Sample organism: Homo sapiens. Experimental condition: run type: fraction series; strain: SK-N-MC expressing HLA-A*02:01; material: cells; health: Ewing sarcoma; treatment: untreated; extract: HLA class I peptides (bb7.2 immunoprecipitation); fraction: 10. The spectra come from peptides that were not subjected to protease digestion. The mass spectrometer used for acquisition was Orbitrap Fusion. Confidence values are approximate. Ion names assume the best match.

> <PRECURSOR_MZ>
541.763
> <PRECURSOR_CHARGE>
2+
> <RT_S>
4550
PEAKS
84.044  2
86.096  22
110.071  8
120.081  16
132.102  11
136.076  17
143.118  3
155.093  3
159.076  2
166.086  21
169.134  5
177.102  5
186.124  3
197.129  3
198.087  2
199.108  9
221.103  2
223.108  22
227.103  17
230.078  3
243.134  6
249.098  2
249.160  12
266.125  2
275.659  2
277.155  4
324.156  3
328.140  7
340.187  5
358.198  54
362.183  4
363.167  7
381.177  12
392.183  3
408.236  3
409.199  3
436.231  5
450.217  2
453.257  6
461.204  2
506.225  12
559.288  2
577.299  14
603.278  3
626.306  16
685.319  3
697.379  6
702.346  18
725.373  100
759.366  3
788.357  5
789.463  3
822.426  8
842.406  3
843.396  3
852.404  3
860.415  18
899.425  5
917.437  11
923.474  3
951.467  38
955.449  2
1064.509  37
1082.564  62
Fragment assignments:
86.096: Imm-L/I
120.081: Imm-F
136.076: Imm-Y
166.086: y1
223.108: y2
249.160: a2
277.155: b2
324.156: y3
363.167: y4-18
381.177: y4
392.183: b3
506.225: b4
559.288: y6-18
577.299: y6
603.278: b5
685.319: b6-17
702.346: b6
759.366: b7
788.357: y8-18
842.406: b8-18
843.396: b8-17
860.415: b8
899.425: b9-18
917.437: b9
Candidate: YIDNPVGTGF
Certainty: very strong
PTMs: none
Explained intensity: 34%
Bond coverage: 8 of 9
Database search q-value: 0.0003
Protein match: Probable serine carboxypeptidase CPVL (CPVL, Q9H3G5)
Location: 150-159
Protein's organism: Homo sapiens
Order taken from the database: Y1-I2